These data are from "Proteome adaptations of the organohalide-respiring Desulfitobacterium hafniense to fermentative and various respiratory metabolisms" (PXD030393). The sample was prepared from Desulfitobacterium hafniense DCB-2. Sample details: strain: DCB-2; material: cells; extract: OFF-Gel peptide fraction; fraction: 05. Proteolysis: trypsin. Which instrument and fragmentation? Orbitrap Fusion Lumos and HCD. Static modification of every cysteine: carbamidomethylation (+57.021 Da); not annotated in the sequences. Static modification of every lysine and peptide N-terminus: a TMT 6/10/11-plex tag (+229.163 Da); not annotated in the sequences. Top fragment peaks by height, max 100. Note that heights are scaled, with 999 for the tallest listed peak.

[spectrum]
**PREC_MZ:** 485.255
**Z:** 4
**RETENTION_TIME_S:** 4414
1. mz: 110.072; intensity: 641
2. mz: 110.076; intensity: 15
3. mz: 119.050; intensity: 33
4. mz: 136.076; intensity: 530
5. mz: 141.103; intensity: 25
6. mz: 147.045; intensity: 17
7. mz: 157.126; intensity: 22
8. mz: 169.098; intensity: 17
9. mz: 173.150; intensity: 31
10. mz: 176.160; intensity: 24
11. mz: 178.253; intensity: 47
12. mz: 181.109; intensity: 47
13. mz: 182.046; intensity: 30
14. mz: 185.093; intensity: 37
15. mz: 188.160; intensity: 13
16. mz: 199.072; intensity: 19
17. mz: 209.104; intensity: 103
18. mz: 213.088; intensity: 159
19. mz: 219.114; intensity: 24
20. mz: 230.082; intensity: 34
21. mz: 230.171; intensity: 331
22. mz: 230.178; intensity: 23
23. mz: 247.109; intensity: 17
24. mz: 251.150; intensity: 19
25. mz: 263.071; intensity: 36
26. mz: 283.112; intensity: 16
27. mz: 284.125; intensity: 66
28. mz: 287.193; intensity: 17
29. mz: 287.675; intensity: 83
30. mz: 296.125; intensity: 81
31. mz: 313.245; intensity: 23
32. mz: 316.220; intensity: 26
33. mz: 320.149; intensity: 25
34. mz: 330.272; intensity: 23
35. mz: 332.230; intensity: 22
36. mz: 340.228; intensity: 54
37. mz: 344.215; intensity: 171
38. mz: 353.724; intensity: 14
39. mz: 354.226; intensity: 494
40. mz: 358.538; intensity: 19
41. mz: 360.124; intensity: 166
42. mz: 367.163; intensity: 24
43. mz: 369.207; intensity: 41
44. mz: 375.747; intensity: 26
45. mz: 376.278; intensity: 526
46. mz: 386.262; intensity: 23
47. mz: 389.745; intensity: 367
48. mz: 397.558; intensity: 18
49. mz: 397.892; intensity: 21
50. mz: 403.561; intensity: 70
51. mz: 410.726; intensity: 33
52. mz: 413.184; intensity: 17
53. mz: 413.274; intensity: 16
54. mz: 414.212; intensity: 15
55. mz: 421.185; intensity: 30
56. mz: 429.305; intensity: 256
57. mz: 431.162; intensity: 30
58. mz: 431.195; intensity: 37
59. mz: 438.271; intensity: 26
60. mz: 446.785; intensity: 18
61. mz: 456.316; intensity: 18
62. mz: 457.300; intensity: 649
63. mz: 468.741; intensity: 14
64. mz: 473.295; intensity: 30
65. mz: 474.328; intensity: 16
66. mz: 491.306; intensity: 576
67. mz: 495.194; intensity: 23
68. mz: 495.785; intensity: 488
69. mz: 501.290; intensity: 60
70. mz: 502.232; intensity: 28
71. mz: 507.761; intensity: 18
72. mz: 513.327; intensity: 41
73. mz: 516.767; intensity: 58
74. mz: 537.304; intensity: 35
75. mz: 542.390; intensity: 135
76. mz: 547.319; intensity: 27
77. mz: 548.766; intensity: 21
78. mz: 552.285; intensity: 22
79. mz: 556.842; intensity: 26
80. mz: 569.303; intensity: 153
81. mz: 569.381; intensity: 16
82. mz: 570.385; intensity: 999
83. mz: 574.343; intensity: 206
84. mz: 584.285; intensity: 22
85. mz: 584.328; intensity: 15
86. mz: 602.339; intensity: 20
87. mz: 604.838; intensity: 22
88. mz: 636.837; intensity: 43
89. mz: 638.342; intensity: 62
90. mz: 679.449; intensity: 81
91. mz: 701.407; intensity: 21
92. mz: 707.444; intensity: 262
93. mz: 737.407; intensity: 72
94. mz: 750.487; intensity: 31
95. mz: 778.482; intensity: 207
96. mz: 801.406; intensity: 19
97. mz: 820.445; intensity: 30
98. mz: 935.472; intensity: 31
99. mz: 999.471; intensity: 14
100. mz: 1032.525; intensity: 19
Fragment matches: 376.278 is y1+ +K; 491.306 is y2+ +D; 638.342 is y3+ +M(+15.99); 801.406 is y4+ +Y; 287.193 is b1+ +G; 344.215 is b2+ +G; 457.300 is b3+ +L; 570.385 is b4+ +L; 707.444 is b5+ +H; 354.226 is b5++; 778.482 is b6+ +A; 389.745 is b6++; 438.271 is b7++ +P; 495.785 is b8++ +D; 569.303 is b9++ +M(+15.99); 473.295 is y2-H2O+; 574.343 is y3-CH4SO+; 737.407 is y4-CH4SO+; 999.471 is y6-CH4SO+; 316.220 is a2+; 429.305 is a3+; 542.390 is a4+; 679.449 is a5+; 750.487 is a6+; 141.103 is internal AP-CO; 169.098 is internal AP; 181.109 is internal HA-CO; 185.093 is internal PD-CO; 209.104 is internal HA; 213.088 is internal PD; 251.150 is internal LH; 263.071 is internal DM(+15.99); 284.125 is internal APD; 360.124 is internal PDM(+15.99); 421.185 is internal HAPD; 431.162 is internal APDM(+15.99); 110.072 is imm(H); 136.076 is imm(Y); 230.171 is tag ion
Ranked matches:
1) GGLLHAPDM(+15.99)YM(+15.99)DK, secure, 99%
PTMs: oxidation on M9 and oxidation on M11
Formula: C79[13C]8H138N18[15N]2O25S2
Theoretical neutral mass: 1936.9793 Da
Cleavages seen: 12 of 12
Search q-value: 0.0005
Source protein: Fructose-1,6-bisphosphatase (Dhaf_4837, B8FZ80)
Residues: 116-128
Organism: Desulfitobacterium hafniense
Residues whose order the peaks leave open: none